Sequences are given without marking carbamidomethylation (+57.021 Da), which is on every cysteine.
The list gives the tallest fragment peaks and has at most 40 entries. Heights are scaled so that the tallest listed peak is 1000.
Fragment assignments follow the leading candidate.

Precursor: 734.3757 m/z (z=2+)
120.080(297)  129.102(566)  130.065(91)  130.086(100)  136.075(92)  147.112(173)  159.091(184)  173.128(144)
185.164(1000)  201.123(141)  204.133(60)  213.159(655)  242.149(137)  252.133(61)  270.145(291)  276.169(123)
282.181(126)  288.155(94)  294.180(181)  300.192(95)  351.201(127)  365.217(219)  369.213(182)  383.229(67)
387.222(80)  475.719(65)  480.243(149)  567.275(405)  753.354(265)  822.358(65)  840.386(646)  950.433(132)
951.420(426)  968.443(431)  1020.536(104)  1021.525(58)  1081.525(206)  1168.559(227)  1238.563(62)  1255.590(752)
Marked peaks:
Imm-F 120.080
y1-18 129.102
y1-17 130.086
y1 147.112
Imm-W 159.091
int. LS-28 173.128
a2 185.164
int. LS 201.123
b2 213.159
int. IQ 242.149
int. LSS-18 270.145
y2-18 276.169
b3-18 282.181
int. LSS 288.155
y2 294.180
b3 300.192
y3 365.217
b4-18 369.213
b4 387.222
y8-18^2+ 475.719
y4 480.243
y5 567.275
y6 753.354
y7 840.386
y8-18 950.433
y8-17 951.420
y8 968.443
y9 1081.525
y10 1168.559
y11-17 1238.563
y11 1255.590
Likeliest peptide: VLSSIQSWSDAFK
Confidence: 99%
Runners-up: none
Modified residues: none
Theoretical neutral mass: 1466.7405 Da
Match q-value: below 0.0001
Protein's organism: Mytilus edulis
Order taken from the database: V1-L2

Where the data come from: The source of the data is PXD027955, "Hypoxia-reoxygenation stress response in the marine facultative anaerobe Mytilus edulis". The sample was obtained from Mytilus edulis. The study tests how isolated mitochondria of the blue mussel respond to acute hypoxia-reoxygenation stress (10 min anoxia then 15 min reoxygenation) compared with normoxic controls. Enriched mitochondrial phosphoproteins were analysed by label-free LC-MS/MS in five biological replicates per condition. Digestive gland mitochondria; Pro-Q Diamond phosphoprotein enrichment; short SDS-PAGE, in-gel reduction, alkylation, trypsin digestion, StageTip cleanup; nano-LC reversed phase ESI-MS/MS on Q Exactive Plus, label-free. Recorded for this sample: material: digestive gland mitochondria; extract: phosphoprotein enrichment; treatment: hypoxia-reoxygenation (10 min anoxia, 15 min reoxygenation). The proteins underwent trypsin digestion.